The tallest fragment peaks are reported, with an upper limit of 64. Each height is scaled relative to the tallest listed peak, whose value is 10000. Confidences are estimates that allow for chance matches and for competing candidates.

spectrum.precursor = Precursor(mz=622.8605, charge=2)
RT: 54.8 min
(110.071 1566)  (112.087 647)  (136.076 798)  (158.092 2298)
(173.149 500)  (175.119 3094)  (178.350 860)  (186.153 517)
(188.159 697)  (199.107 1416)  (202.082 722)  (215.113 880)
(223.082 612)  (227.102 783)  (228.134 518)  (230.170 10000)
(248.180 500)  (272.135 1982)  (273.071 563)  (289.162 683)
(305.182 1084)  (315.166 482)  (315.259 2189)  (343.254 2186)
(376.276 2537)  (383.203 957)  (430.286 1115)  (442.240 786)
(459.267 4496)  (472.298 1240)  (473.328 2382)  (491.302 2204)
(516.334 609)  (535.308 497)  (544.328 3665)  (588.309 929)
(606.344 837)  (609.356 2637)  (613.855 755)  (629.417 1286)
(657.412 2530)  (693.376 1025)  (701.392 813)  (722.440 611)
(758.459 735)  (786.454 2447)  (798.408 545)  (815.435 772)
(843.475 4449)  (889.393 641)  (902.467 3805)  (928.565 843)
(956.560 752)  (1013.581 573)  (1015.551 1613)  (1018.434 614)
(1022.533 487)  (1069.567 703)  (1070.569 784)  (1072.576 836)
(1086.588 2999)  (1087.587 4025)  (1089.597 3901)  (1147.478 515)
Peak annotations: y1 = 175.12 | y3 = 289.16 | y5 = 459.27 | y6 = 588.31 | y7 = 701.39 | y8 = 815.44 | y9 = 902.47 | b1 = 343.25 | b2 = 430.29 | b3 = 544.33 | b4 = 657.41 | b5 = 786.45 | b6 = 843.48 | b7 = 956.56 | b8 = 1013.58 | y1-17 = 158.09 | y2-17 = 215.11 | y3-17 = 272.14 | y5-17 = 442.24 | y8-17 = 798.41 | a1 = 315.26 | a3 = 516.33 | a4 = 629.42 | a5 = 758.46 | a7 = 928.57 | prec-18(2+) = 613.86 | internal-SN = 202.08 | internal-NL = 228.13 | internal-SNL = 315.17 | imm(R-17) = 112.09 | whole tag = 230.17
Proposed peptide: [TMT6plex]-LSNLEGLGGR 99%
Modifications: a TMT 6/10/11-plex tag on the N-terminus
Explained intensity: 58%
From protein: Chondroitin sulfate glucuronyltransferase (CHPF2, Q9P2E5)
Location: 747-756

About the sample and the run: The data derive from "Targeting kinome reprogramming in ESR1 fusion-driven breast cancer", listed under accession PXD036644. The study covers Homo sapiens and Mus musculus. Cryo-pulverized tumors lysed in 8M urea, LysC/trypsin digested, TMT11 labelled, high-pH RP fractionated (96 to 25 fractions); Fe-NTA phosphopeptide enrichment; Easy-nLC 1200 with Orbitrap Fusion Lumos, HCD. The peptides come from proteins digested with trypsin. Precursor fragmentation: HCD.